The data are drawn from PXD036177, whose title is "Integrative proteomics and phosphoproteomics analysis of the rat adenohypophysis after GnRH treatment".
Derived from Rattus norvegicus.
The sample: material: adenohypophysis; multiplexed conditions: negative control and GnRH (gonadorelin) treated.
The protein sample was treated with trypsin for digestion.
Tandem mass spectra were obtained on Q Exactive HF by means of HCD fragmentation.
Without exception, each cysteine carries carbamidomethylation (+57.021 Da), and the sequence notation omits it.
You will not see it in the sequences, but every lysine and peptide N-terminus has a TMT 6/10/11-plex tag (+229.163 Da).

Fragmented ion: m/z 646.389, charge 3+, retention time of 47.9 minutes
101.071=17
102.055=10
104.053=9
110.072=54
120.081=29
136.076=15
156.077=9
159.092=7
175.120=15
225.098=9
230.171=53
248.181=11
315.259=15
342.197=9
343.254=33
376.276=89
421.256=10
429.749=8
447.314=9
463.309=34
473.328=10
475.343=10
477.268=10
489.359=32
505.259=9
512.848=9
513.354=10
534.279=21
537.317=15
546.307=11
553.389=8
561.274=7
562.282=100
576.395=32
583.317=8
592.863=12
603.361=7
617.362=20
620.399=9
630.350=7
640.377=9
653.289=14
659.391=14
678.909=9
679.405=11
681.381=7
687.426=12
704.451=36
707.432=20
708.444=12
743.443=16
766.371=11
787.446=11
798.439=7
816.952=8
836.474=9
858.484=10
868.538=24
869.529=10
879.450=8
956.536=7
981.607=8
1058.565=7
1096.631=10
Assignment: IPLLSDLN[Deamidated]HQISK, 99%
Modified residues: deamidation on N8
Elemental formula: C82[13C]8H151N19[15N]2O25
Theoretical neutral mass: 1936.1399 Da
Matched intensity: 44%
Bonds covered: 9 of 12
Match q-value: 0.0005
Protein: Peroxiredoxin-4 (Prdx4, Q9Z0V5)
Taxon: Rattus norvegicus
Measured neutral mass: 1936.145 Da
Order not fixed by the main ion series: P2-L3, L4-D6
Fragment annotation: 101.07 imm Q, 110.07 imm H, 230.17 tag ion, 315.26 a1, 343.25 b1, 376.28 y1, 421.26 y5^2, 463.31 y2, 553.39 b3, 576.40 y3, 617.36 b9^2, 640.38 p-H2O^3, 681.38 b10^2, 687.43 y4-NH3, 704.45 y4, 868.54 b6, 956.54 y6, 981.61 b7, 1096.63 b8